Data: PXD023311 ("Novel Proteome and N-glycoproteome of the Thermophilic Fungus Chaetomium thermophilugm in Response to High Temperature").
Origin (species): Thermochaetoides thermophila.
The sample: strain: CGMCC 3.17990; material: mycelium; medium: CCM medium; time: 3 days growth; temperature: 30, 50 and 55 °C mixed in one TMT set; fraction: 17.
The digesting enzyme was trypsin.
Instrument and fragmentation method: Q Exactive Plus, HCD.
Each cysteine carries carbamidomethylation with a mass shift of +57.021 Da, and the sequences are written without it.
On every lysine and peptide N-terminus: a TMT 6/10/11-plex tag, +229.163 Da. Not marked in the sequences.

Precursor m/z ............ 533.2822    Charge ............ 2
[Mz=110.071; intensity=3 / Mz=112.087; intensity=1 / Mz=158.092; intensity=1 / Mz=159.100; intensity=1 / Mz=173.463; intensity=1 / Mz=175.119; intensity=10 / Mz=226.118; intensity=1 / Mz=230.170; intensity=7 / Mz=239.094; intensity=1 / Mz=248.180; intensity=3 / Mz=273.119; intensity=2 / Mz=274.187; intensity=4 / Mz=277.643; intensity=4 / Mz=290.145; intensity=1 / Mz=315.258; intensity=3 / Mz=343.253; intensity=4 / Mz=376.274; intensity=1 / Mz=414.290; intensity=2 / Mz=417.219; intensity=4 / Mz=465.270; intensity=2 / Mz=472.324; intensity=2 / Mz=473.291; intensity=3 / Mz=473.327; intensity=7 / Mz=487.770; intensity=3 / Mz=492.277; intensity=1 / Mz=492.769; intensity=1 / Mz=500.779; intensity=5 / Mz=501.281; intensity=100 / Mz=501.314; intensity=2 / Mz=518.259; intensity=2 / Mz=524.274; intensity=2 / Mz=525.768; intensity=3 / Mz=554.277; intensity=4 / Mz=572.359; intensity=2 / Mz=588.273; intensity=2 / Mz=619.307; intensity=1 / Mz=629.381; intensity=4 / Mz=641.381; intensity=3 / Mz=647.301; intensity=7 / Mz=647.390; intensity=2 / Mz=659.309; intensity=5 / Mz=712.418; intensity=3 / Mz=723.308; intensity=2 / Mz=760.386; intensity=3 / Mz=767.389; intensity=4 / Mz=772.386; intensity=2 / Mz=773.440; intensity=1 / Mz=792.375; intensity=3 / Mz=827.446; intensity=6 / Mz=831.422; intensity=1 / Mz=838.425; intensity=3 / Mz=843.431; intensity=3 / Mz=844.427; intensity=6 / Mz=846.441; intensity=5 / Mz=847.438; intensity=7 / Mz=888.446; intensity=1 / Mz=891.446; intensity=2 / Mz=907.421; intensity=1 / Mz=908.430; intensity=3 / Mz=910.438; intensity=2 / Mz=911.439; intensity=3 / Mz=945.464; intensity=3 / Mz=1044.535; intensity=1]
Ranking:
1. LASAGM(+15.99)DR (confidence 0.99)
Formula: C40[13C]4H77N12[15N]O15S; Error: +1.0 ppm; Matched intensity: 59%; Bond coverage: 6 of 7; Protein: Ribosome biogenesis protein YTM1 (YTM1, G0SFB5)
Peak assignments:
[Mz=110.071; intensity=3; label=unknown / Mz=112.087; intensity=1; label=Imm-R-NH3 / Mz=158.092; intensity=1; label=y1-NH3 / Mz=159.100; intensity=1; label=unknown / Mz=173.463; intensity=1; label=unknown / Mz=175.119; intensity=10; label=y1 / Mz=226.118; intensity=1; label=unknown / Mz=230.170; intensity=7; label=whole tag / Mz=239.094; intensity=1; label=y4-NH3^2 / Mz=248.180; intensity=3; label=unknown / Mz=273.119; intensity=2; label=y2-NH3 / Mz=274.187; intensity=4; label=unknown / Mz=277.643; intensity=4; label=unknown / Mz=290.145; intensity=1; label=y2 / Mz=315.258; intensity=3; label=a1 / Mz=343.253; intensity=4; label=b1 / Mz=376.274; intensity=1; label=unknown / Mz=414.290; intensity=2; label=b2 / Mz=417.219; intensity=4; label=unknown / Mz=465.270; intensity=2; label=unknown / Mz=472.324; intensity=2; label=unknown / Mz=473.291; intensity=3; label=unknown / Mz=473.327; intensity=7; label=a3 / Mz=487.770; intensity=3; label=unknown / Mz=492.277; intensity=1; label=unknown / Mz=492.769; intensity=1; label=unknown / Mz=500.779; intensity=5; label=unknown / Mz=501.281; intensity=100; label=precursor-CH4SO^2 / Mz=501.314; intensity=2; label=unknown / Mz=518.259; intensity=2; label=unknown / Mz=524.274; intensity=2; label=precursor-H2O^2 / Mz=525.768; intensity=3; label=unknown / Mz=554.277; intensity=4; label=unknown / Mz=572.359; intensity=2; label=b4 / Mz=588.273; intensity=2; label=y6-CH4SO / Mz=619.307; intensity=1; label=unknown / Mz=629.381; intensity=4; label=b5 / Mz=641.381; intensity=3; label=unknown / Mz=647.301; intensity=7; label=unknown / Mz=647.390; intensity=2; label=unknown / Mz=659.309; intensity=5; label=y7-CH4SO / Mz=712.418; intensity=3; label=b6-CH4SO / Mz=723.308; intensity=2; label=y7 / Mz=760.386; intensity=3; label=unknown / Mz=767.389; intensity=4; label=unknown / Mz=772.386; intensity=2; label=unknown / Mz=773.440; intensity=1; label=unknown / Mz=792.375; intensity=3; label=unknown / Mz=827.446; intensity=6; label=b7-CH4SO / Mz=831.422; intensity=1; label=unknown / Mz=838.425; intensity=3; label=unknown / Mz=843.431; intensity=3; label=unknown / Mz=844.427; intensity=6; label=unknown / Mz=846.441; intensity=5; label=unknown / Mz=847.438; intensity=7; label=unknown / Mz=888.446; intensity=1; label=unknown / Mz=891.446; intensity=2; label=b7 / Mz=907.421; intensity=1; label=unknown / Mz=908.430; intensity=3; label=unknown / Mz=910.438; intensity=2; label=unknown / Mz=911.439; intensity=3; label=unknown / Mz=945.464; intensity=3; label=unknown / Mz=1044.535; intensity=1; label=unknown]